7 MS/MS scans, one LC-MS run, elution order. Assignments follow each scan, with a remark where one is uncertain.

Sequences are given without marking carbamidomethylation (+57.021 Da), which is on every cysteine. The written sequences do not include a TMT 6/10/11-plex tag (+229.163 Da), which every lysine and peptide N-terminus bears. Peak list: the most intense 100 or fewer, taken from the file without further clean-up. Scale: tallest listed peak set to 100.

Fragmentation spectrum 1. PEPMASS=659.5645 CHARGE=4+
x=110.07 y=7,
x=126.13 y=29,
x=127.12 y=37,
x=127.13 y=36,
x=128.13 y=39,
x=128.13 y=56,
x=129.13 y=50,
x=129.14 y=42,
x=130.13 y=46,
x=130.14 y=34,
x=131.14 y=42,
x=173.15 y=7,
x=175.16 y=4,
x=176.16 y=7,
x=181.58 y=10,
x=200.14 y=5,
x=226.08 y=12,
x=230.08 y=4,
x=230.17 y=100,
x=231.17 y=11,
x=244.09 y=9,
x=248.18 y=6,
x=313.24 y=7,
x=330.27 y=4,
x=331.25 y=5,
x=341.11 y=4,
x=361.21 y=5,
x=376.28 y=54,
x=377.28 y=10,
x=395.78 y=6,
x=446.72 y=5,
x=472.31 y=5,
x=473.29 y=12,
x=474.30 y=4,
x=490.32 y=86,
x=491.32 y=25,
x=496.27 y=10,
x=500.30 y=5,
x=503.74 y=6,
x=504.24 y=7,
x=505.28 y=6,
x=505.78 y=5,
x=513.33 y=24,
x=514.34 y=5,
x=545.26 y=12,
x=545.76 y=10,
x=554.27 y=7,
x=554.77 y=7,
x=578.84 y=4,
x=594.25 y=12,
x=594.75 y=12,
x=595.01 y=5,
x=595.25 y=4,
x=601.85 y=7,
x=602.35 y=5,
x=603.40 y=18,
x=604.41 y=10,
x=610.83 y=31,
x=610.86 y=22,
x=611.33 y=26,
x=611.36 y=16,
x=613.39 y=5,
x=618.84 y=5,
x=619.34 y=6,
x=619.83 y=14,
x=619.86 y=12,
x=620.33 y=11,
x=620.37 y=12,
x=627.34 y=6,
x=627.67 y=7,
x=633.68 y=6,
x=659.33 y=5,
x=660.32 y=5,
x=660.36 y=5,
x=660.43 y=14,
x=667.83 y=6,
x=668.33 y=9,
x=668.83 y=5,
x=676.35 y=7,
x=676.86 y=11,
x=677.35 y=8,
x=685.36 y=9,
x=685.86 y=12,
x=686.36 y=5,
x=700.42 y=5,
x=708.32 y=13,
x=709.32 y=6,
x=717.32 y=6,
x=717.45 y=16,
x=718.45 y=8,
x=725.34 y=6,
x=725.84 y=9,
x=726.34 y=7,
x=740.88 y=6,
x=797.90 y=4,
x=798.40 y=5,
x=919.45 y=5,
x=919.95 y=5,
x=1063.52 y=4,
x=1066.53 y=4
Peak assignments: 376.28 (y1); 490.32 (y2); 603.40 (y3); 717.45 (y4); 472.31 (y2-H2O); 473.29 (y2-NH3); 700.42 (y4-NH3); 446.72 (b5-H3PO4++); 503.74 (b6-H3PO4++); 554.27 (b7-H3PO4++); 594.25 (b7-H2O++); 667.83 (b9-H3PO4++); 725.34 (b10-H3PO4++); 230.17 (cleaved tag); 126.13 (reporter); 127.12 (reporter); 127.13 (reporter); 128.13 (reporter); 128.13 (reporter); 129.13 (reporter); 129.14 (reporter); 130.13 (reporter); 130.14 (reporter); 131.14 (reporter); 231.17 (cleaved tag M+1); 377.28 (y1 M+1); 474.30 (y2-NH3 M+1); 491.32 (y2 M+1); 504.24 (b6-H3PO4++ M+1); 554.77 (b7-H3PO4++ M+1); 594.75 (b7-H2O++ M+1); 595.25 (b7-H2O++ M+2); 604.41 (y3 M+1); 668.33 (b9-H3PO4++ M+1); 668.83 (b9-H3PO4++ M+2); 718.45 (y4 M+1); 725.84 (b10-H3PO4++ M+1)
Likeliest peptide: RRS[+79.9663]NS[+79.9663]NTINDQNENINK
Match confidence: 0.98
Source protein: Dual 3',5'-cyclic-AMP and -GMP phosphodiesterase beta (PDEbeta, Q8I6Z7)

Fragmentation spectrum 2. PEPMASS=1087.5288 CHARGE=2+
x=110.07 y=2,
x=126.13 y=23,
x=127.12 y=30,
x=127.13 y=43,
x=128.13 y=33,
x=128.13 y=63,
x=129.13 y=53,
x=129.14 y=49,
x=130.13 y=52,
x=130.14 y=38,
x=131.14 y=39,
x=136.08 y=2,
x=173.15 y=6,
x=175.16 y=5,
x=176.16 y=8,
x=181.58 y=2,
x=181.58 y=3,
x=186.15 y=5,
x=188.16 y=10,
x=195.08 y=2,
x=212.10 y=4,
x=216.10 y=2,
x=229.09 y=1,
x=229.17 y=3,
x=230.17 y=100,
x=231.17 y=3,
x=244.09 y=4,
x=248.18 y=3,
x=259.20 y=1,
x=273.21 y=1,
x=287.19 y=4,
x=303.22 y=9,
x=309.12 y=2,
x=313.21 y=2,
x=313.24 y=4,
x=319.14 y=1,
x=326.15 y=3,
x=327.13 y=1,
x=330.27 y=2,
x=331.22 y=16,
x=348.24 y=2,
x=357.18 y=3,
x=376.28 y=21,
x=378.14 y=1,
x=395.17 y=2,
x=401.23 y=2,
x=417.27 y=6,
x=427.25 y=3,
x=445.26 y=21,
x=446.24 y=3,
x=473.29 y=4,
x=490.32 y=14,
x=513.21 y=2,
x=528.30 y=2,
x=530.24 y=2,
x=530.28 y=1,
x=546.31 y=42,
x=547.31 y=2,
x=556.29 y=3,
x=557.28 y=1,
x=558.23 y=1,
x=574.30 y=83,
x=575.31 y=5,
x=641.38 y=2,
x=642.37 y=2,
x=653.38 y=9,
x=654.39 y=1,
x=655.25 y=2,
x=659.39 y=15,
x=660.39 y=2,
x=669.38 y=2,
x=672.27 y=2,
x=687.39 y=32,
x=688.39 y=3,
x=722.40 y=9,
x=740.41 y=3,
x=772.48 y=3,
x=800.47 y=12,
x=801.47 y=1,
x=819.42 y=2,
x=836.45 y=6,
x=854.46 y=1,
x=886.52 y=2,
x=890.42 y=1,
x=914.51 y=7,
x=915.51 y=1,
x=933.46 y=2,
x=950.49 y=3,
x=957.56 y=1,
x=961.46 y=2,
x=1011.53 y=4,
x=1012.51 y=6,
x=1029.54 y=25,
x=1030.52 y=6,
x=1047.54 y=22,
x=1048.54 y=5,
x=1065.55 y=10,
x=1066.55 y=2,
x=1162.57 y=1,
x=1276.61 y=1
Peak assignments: 376.28 (y1); 490.32 (y2); 653.38 (y3); 331.22 (b1); 445.26 (b2); 574.30 (b3); 687.39 (b4); 800.47 (b5); 914.51 (b6); 1029.54 (b7); 473.29 (y2-NH3); 722.40 (y4-H3PO4); 836.45 (y5-H3PO4); 950.49 (y6-H3PO4); 1047.54 (y7-H3PO4); 1162.57 (y8-H3PO4); 1276.61 (y9-H3PO4); 427.25 (b2-H2O); 556.29 (b3-H2O); 557.28 (b3-NH3); 669.38 (b4-H2O); 1011.53 (b7-H2O); 1012.51 (b7-NH3); 303.22 (a1); 417.27 (a2); 546.31 (a3); 659.39 (a4); 772.48 (a5); 886.52 (a6); 212.10 (int(PN)); 216.10 (int(NE-CO)); 229.09 (int(NN)); 244.09 (int(NE)); 326.15 (int(PNN)); 327.13 (int(NDP)); 357.18 (int(NEI)); 136.08 (Imm-Y); 230.17 (cleaved tag); 126.13 (reporter); 127.12 (reporter); 127.13 (reporter); 128.13 (reporter); 128.13 (reporter); 129.13 (reporter); 129.14 (reporter); 130.13 (reporter); 130.14 (reporter); 131.14 (reporter); 231.17 (cleaved tag M+1); 547.31 (a3 M+1); 575.31 (b3 M+1); 654.39 (y3 M+1); 660.39 (a4 M+1); 688.39 (b4 M+1); 801.47 (b5 M+1); 1048.54 (y7-H3PO4 M+1)
Likeliest peptide: TNEIINDPNNS[+79.9663]YNK
Match confidence: 0.99
Source protein: Uncharacterized protein (PF3D7_1215400, Q8I5Q2)

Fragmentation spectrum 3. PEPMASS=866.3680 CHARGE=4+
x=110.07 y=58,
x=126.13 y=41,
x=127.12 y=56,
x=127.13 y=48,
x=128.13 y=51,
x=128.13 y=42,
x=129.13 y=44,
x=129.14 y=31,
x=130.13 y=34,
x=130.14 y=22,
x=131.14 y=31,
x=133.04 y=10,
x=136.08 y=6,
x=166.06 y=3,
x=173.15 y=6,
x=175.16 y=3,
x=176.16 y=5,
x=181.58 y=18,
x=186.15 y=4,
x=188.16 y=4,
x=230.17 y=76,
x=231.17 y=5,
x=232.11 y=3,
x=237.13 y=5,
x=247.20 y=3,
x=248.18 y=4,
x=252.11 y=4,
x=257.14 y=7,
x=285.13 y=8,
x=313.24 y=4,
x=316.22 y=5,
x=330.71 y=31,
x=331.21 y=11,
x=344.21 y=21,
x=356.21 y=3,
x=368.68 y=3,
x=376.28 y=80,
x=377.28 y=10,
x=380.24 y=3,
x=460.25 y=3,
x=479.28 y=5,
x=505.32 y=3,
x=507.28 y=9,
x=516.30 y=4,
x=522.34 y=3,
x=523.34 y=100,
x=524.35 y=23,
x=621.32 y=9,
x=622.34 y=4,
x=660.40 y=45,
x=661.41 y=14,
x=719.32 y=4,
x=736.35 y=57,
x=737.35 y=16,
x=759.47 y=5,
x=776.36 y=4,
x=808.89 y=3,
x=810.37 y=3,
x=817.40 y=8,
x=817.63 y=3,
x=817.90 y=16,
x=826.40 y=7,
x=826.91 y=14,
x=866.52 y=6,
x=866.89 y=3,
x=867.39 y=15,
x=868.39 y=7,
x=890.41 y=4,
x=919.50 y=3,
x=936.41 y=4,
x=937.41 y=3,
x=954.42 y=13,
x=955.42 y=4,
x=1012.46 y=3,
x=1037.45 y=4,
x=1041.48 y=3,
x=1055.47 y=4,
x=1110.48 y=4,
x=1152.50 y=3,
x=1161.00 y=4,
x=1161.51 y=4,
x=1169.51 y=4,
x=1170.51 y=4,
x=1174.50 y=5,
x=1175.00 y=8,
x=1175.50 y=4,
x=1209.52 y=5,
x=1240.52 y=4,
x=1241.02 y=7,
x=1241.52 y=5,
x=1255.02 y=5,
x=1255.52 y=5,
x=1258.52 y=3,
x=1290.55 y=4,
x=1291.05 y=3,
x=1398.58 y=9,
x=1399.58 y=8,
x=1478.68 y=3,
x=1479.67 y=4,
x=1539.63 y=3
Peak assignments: 376.28 (y1); 523.34 (y2); 660.40 (y3); 330.71 (y3++); 759.47 (y4); 380.24 (y4++); 919.50 (y5); 460.25 (y5++); 1255.02 (y19++); 344.21 (b1); 507.28 (b2); 621.32 (b3); 736.35 (b4); 954.42 (b6); 1055.47 (b7); 1169.51 (b8); 1398.58 (b10); 1041.48 (y16-H3PO4++); 719.32 (b4-NH3); 936.41 (b6-H2O); 1037.45 (b7-H2O); 316.22 (a1); 479.28 (a2); 237.13 (int(VH)); 257.14 (int(HF-CO)); 285.13 (int(HF)); 110.07 (Imm-H); 133.04 (Imm-C(cam)); 136.08 (Imm-Y); 230.17 (cleaved tag); 126.13 (reporter); 127.12 (reporter); 127.13 (reporter); 128.13 (reporter); 128.13 (reporter); 129.13 (reporter); 129.14 (reporter); 130.13 (reporter); 130.14 (reporter); 131.14 (reporter); 231.17 (cleaved tag M+1); 331.21 (y3++ M+1); 377.28 (y1 M+1); 524.35 (y2 M+1); 661.41 (y3 M+1); 737.35 (b4 M+1); 937.41 (b6-H2O M+1); 955.42 (b6 M+1); 1170.51 (b8 M+1); 1255.52 (y19++ M+1); 1399.58 (b10 M+1)
Likeliest peptide: NYNDMSTNNDGT[+79.9663]PRS[+79.9663]AASEECVHFK
Match confidence: 0.45
Competing matches: NYNDMSTNNDGT[+79.9663]PRSAAS[+79.9663]EECVHFK (0.40); NYNDMSTNNDGTPRS[+79.9663]AAS[+79.9663]EECVHFK (0.10)
The doubt is over which residue is modified.
Source protein: Endoplasmic reticulum transmembrane protein (PF3D7_1429600, Q8ILG8)

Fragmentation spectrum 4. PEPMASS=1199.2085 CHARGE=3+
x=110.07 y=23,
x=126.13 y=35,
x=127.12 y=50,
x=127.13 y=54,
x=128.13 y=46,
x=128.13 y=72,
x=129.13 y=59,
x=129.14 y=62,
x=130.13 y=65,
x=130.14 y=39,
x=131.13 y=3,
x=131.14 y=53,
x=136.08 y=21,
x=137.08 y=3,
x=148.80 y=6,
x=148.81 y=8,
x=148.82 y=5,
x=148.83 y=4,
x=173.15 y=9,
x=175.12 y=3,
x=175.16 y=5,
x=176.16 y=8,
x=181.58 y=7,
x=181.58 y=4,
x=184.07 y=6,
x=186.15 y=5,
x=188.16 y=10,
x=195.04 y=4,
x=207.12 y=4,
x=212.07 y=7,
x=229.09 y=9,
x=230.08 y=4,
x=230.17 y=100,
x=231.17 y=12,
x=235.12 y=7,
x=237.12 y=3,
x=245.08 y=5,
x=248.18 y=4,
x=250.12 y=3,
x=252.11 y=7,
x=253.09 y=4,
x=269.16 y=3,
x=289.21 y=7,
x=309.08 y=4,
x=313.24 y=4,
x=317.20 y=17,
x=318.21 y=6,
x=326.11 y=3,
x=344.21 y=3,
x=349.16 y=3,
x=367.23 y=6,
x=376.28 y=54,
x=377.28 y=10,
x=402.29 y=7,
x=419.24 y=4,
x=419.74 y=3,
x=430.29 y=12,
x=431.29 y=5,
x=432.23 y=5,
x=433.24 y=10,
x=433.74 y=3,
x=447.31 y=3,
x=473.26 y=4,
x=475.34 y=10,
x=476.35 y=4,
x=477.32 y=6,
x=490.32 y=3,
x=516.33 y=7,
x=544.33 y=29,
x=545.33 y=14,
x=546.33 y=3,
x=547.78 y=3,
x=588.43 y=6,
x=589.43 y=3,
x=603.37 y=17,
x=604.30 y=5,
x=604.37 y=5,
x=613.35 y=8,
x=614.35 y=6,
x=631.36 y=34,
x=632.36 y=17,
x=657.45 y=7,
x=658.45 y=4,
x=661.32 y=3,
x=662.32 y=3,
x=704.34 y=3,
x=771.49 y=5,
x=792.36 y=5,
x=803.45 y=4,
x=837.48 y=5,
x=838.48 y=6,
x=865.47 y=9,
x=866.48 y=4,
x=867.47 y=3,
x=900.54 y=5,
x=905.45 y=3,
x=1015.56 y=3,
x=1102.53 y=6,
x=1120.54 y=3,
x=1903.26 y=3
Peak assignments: 376.28 (y1); 475.34 (y2); 588.43 (y3); 317.20 (b1); 430.29 (b2); 544.33 (b3); 631.36 (b4); 865.47 (b6); 433.24 (b6++); 604.30 (b9++); 657.45 (y4-H3PO4); 771.49 (y5-H3PO4); 900.54 (y6-H3PO4); 1015.56 (y7-H3PO4); 613.35 (b4-H2O); 289.21 (a1); 402.29 (a2); 516.33 (a3); 603.37 (a4); 837.48 (a6); 207.12 (int(PH-CO)); 229.09 (int(NN)); 230.08 (int(ND)); 235.12 (int(PH)); 245.08 (int(DE)); 252.11 (int(HN)); 349.16 (int(PHN)); 110.07 (Imm-H); 136.08 (Imm-Y); 230.17 (cleaved tag); 126.13 (reporter); 127.12 (reporter); 127.13 (reporter); 128.13 (reporter); 128.13 (reporter); 129.13 (reporter); 129.14 (reporter); 130.13 (reporter); 130.14 (reporter); 131.13 (reporter); 131.14 (reporter); 137.08 (Imm-Y M+1); 231.17 (cleaved tag M+1); 318.21 (b1 M+1); 377.28 (y1 M+1); 431.29 (b2 M+1); 433.74 (b6++ M+1); 476.35 (y2 M+1); 545.33 (b3 M+1); 546.33 (b3 M+2); 589.43 (y3 M+1); 604.37 (a4 M+1); 614.35 (b4-H2O M+1); 632.36 (b4 M+1); 658.45 (y4-H3PO4 M+1); 866.48 (b6 M+1); 867.47 (b6 M+2)
Likeliest peptide: SLNSPHNNNNDNYNNNYTYDENS[+79.9663]LVK
Match confidence: 0.99
Source protein: Uncharacterized protein (PF3D7_0609700, C6KSU4)

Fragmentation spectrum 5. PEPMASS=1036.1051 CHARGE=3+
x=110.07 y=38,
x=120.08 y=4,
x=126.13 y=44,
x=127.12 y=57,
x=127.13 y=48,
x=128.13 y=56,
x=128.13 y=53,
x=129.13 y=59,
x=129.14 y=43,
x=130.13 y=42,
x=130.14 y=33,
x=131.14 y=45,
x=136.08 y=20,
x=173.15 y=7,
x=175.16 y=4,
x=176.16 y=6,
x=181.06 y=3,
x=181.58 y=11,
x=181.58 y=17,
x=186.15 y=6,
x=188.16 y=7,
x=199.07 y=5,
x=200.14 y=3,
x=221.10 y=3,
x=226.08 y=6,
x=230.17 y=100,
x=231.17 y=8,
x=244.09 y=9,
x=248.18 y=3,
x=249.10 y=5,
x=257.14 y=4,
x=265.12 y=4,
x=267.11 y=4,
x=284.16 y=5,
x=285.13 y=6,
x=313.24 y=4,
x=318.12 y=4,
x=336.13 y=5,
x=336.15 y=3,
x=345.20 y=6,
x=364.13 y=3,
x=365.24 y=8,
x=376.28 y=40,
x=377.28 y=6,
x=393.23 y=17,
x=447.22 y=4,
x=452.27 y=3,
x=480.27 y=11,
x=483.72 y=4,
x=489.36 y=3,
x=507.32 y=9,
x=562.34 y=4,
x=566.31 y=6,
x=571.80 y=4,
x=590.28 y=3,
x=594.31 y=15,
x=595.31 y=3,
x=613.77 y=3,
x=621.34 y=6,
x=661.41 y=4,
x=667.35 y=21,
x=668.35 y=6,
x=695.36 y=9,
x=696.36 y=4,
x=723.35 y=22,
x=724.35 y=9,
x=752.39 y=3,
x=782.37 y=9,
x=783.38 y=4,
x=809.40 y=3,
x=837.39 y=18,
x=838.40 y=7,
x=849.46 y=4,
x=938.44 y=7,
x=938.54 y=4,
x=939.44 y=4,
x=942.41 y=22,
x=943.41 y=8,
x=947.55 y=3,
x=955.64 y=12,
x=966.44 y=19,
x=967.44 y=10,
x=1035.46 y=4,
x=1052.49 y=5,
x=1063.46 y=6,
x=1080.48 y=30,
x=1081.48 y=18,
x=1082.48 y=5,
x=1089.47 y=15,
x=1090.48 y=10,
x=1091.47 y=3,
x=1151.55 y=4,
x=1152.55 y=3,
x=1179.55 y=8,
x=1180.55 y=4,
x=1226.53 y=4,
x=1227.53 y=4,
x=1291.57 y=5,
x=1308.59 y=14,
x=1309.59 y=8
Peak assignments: 376.28 (y1); 507.32 (y2); 667.35 (y3); 782.37 (y4); 942.41 (y5); 1089.47 (y6); 1226.53 (y7); 613.77 (y7++); 393.23 (b1); 480.27 (b2); 594.31 (b3); 723.35 (b4); 837.39 (b5); 966.44 (b6); 1080.48 (b7); 1179.55 (b8); 1308.59 (b9); 1063.46 (b7-NH3); 1291.57 (b9-NH3); 365.24 (a1); 452.27 (a2); 566.31 (a3); 695.36 (a4); 809.40 (a5); 938.44 (a6); 1052.49 (a7); 1151.55 (a8); 226.08 (int(NE-H2O)); 244.09 (int(NE)); 249.10 (int(EH-H2O)); 257.14 (int(HF-CO)); 267.11 (int(EH)); 285.13 (int(HF)); 110.07 (Imm-H); 120.08 (Imm-F); 136.08 (Imm-Y); 230.17 (cleaved tag); 126.13 (reporter); 127.12 (reporter); 127.13 (reporter); 128.13 (reporter); 128.13 (reporter); 129.13 (reporter); 129.14 (reporter); 130.13 (reporter); 130.14 (reporter); 131.14 (reporter); 231.17 (cleaved tag M+1); 377.28 (y1 M+1); 595.31 (b3 M+1); 668.35 (y3 M+1); 696.36 (a4 M+1); 724.35 (b4 M+1); 783.38 (y4 M+1); 838.40 (b5 M+1); 939.44 (a6 M+1); 943.41 (y5 M+1); 967.44 (b6 M+1); 1081.48 (b7 M+1); 1082.48 (b7 M+2); 1090.48 (y6 M+1); 1152.55 (a8 M+1); 1180.55 (b8 M+1); 1227.53 (y7 M+1); 1309.59 (b9 M+1)
Likeliest peptide: YSNENENVEY[+79.9663]LSEHFCDCMK
Match confidence: 0.60
Competing matches: YSNENENVEYLS[+79.9663]EHFCDCMK (0.40)
The doubt is over which residue is modified.
Source protein: Putative E3 ubiquitin-protein ligase protein PFF1365c (PFF1365c, C6KTB7)

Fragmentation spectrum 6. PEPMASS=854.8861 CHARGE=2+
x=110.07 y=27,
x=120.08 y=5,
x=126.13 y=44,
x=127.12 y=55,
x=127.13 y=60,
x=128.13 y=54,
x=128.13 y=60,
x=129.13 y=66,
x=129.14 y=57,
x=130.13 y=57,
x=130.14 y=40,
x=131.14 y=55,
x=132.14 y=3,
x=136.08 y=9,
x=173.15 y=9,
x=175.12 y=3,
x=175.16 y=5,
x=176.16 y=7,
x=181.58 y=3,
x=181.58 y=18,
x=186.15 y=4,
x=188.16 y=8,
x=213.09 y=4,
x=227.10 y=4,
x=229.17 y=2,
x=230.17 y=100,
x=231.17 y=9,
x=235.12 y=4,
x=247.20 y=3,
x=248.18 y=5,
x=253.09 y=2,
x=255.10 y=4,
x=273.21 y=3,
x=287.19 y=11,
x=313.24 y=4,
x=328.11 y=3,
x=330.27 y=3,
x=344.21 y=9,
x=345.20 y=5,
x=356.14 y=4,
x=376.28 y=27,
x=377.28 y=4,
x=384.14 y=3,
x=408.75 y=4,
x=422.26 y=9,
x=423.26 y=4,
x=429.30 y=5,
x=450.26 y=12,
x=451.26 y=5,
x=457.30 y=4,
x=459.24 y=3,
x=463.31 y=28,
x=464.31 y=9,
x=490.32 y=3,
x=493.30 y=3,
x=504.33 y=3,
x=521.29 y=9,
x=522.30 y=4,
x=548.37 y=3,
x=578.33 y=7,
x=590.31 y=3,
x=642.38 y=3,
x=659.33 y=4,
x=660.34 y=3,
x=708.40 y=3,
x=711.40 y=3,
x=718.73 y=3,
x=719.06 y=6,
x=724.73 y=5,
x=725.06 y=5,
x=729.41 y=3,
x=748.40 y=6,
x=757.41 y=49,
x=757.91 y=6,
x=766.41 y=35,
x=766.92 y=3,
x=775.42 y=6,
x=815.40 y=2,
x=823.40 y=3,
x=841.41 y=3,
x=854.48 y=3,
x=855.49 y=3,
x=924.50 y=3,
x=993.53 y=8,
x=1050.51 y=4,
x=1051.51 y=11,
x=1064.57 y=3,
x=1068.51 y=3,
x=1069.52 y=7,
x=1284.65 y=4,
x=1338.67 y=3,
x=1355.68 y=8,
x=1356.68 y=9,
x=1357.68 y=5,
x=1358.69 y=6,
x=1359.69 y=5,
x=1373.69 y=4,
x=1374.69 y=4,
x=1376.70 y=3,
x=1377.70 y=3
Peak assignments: 376.28 (y1); 463.31 (y2); 578.33 (y3); 287.19 (b1); 450.26 (b2); 521.29 (b3); 590.31 (b4-H3PO4); 422.26 (a2); 493.30 (a3); 136.08 (Imm-Y); 230.17 (cleaved tag); 126.13 (reporter); 127.12 (reporter); 127.13 (reporter); 128.13 (reporter); 128.13 (reporter); 129.13 (reporter); 129.14 (reporter); 130.13 (reporter); 130.14 (reporter); 131.14 (reporter); 132.14 (reporter M+1); 231.17 (cleaved tag M+1); 377.28 (y1 M+1); 423.26 (a2 M+1); 451.26 (b2 M+1); 464.31 (y2 M+1); 522.30 (b3 M+1)
Likeliest peptide: GYAS[+79.9663]S[+79.9663]YLDSK
Match confidence: 0.65
Competing matches: GYAS[+79.9663]SY[+79.9663]LDSK (0.25); GYASS[+79.9663]Y[+79.9663]LDSK (0.10)
The doubt is over which residue is modified.
Source protein: Phosducin-like protein 1, putative (PF3D7_0516400, Q8I3U4)

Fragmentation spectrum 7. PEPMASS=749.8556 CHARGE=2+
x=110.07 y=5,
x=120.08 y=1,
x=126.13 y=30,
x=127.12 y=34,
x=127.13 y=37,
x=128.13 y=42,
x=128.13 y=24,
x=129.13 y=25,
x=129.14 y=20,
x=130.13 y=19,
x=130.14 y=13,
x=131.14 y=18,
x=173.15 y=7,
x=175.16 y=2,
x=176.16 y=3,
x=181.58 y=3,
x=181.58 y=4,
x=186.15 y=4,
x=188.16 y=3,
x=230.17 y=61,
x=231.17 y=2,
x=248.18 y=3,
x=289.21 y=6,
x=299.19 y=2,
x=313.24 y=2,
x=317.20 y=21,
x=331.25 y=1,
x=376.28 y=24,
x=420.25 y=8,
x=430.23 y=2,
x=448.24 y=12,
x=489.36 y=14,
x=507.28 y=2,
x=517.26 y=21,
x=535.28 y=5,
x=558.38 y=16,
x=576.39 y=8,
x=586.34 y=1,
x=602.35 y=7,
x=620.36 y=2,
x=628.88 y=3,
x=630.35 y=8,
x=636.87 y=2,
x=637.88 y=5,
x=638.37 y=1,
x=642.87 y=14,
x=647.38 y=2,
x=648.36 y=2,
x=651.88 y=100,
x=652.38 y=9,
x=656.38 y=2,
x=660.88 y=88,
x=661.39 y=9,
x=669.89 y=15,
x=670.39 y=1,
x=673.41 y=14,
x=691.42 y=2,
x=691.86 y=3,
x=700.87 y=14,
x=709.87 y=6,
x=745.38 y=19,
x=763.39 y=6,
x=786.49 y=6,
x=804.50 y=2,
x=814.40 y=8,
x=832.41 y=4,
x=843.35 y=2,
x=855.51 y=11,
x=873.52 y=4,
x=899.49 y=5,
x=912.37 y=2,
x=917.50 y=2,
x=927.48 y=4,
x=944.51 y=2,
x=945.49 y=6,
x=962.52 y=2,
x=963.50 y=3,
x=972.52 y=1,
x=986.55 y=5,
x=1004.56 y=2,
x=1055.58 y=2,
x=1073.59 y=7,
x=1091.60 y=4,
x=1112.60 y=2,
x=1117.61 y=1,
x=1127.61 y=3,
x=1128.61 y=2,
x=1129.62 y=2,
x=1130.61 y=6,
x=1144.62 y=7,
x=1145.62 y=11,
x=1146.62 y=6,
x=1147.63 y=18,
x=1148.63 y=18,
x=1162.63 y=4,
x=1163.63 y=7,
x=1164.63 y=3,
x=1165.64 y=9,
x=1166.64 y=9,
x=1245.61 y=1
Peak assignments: 376.28 (y1); 489.36 (y2); 317.20 (b1); 448.24 (b2); 843.35 (b5); 558.38 (y3-H3PO4); 673.41 (y4-H3PO4); 786.49 (y5-H3PO4); 430.23 (b2-H2O); 517.26 (b3-H3PO4); 630.35 (b4-H3PO4); 745.38 (b5-H3PO4); 912.37 (b6-H3PO4); 289.21 (a1); 420.25 (a2); 700.87 (precursor-H3PO4++); 230.17 (cleaved tag); 126.13 (reporter); 127.12 (reporter); 127.13 (reporter); 128.13 (reporter); 128.13 (reporter); 129.13 (reporter); 129.14 (reporter); 130.13 (reporter); 130.14 (reporter); 131.14 (reporter); 231.17 (cleaved tag M+1)
Likeliest peptide: SMS[+79.9663]IDS[+79.9663]LK
Match confidence: 0.80
Competing matches: S[+79.9663]MSIDS[+79.9663]LK (0.20)
The doubt is over which residue is modified.
Source protein: CRAL/TRIO domain-containing protein, putative (PF3D7_0626400, C6KTA0)

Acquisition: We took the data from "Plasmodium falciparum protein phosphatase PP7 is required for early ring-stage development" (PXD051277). organism=Plasmodium falciparum 3D7. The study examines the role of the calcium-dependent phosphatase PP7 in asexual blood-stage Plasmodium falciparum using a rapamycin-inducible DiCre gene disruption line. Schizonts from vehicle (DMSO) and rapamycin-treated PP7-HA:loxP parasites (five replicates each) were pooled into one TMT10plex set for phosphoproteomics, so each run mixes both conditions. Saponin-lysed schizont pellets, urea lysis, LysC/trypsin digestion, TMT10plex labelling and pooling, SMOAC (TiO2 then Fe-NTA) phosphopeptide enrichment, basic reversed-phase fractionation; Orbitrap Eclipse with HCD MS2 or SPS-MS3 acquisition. Conditions of this sample: strain: 3D7 DiCre PP7-HA:loxP; material: schizonts (saponin-lysed parasite pellet); medium: RPMI 1640 with Albumax II in human erythrocytes; extract: SMOAC phosphopeptide enrichment, basic reversed-phase fractionation; tmt channels: vehicle (DMSO) vs rapamycin-induced PP7 disruption, 5 each; fraction: fraction 4. enzyme=trypsin. Data were collected with HCD fragmentation on Orbitrap Eclipse.